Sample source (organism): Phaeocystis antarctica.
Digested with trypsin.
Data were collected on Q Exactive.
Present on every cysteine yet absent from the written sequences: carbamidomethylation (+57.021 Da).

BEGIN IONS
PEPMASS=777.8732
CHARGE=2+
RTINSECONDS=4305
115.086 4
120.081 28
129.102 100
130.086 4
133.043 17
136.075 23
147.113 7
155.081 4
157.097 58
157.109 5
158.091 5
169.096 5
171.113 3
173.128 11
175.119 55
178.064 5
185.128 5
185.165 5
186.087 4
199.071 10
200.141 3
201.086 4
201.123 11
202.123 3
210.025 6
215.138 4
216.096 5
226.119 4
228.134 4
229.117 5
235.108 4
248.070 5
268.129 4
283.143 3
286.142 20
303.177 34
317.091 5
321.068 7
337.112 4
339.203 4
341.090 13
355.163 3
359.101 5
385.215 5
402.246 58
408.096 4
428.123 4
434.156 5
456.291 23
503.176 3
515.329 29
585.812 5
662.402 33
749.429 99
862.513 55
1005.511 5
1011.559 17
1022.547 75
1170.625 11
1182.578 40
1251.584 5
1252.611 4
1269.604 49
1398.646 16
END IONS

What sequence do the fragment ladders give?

Precursor record: m/z 777.8732 | charge 2+ | neutral mass 1553.732 Da.

The y ladder begins at 19.018 (water plus a proton) and is read from the C-terminus:
y1 175.119: +156.101 = R
y2 303.177: +128.058 = Q
y3 402.246: +99.069 = V
y4 515.329: +113.083 = L/I
y5 662.402: +147.073 = F
y6 749.429: +87.027 = S
y7 862.513: +113.084 = L/I
y8 1022.547: +160.034 = C(+57.02)
y9 1182.578: +160.031 = C(+57.02)
y10 1269.604: +87.026 = S
y11 1398.646: +129.042 = E
Remainder from the last y ion to MH+: 156.09 = possibly R, or G + V

Stepping through the b ions from the N-terminus, beginning from a proton (1.007):
b ion 157.097: +156.090 = possibly R, or G + V
b ion 286.142: +129.045 = E

The steps fix (156.090 Da)ESCCLSFLVQR, where a mass stands for residues that they leave open. L is written for L/I.

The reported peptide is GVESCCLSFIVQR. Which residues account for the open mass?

The gap of 156.090 is GV, calculated 156.090.
Calculated mass 1553.733 Da; observed 1553.732 Da.

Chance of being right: 99%
Ions assigned: y1 175.119 | y2 303.177 | y3 402.246 | y4 515.329 | y5 662.402 | y6 749.429 | y7 862.513 | y8 1022.547 | y9 1182.578 | y10 1269.604 | y11 1398.646 | b2 157.097 | b3 286.142 | y1-H2O 157.109 | y1-NH3 158.091 | y3-NH3 385.215 | y8-NH3 1005.511 | y10-H2O 1251.584 | b3-H2O 268.129 | b4-H2O 355.163 | a2 129.102 | internal-LS-CO 173.128 | internal-VQ-CO 200.141 | internal-LS 201.123 | internal-VQ 228.134 | internal-VE 229.117 | internal-SF 235.108 | internal-SC 248.070 | internal-CC 321.068 | imm. F 120.081 | imm. C(cam) 133.043